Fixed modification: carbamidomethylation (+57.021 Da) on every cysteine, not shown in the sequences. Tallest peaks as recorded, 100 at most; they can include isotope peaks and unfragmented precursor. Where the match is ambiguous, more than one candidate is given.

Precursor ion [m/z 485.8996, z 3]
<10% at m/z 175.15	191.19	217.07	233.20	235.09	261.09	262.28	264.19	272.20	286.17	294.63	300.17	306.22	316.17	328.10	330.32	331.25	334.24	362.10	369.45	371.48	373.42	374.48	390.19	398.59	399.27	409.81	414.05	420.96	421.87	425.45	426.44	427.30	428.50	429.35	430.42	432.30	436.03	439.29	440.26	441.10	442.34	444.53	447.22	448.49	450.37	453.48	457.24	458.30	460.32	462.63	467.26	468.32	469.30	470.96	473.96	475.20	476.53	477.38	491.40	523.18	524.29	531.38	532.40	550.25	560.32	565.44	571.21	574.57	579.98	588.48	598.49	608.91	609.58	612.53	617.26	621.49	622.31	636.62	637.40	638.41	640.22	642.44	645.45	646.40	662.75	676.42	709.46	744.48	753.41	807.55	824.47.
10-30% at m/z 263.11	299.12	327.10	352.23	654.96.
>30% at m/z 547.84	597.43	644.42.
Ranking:
  FDVLYDDRQER, 0.99
Mods: none | Formula: C63H94N18O22 | Share of listed intensity explained: 56% | Protein: Proline--tRNA ligase (proS, A6QGG3) | Residues: 499-509 | Organism: Staphylococcus aureus | Neutral mass: 1454.677 Da
Peak annotations: 597.43: y9++, 547.84: y8++, 654.96: y10++, 352.23: y5++, 263.11: b2, 362.10: b3, 491.40: y7++, 235.09: a2, 409.81: y6++, 294.63: y4++, 475.20: b4, 753.41: b6, 457.24: b4-H2O

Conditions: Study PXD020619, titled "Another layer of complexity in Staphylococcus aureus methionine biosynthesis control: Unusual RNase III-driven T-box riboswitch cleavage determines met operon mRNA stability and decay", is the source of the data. Sampled organism(s): Staphylococcus aureus subsp. aureus str. Newman. Recorded for this sample: strain: Newman; material: cells; medium: chemically defined medium without methionine; treatment: methionine addition after methionine deprivation; dose: 10 mM methionine; time: 240 min after methionine addition; method: Orbitrap Elite, label-free. Digest: trypsin. Fragmentation was done with CID. Expect fragment mass errors of up to 0.5 m/z.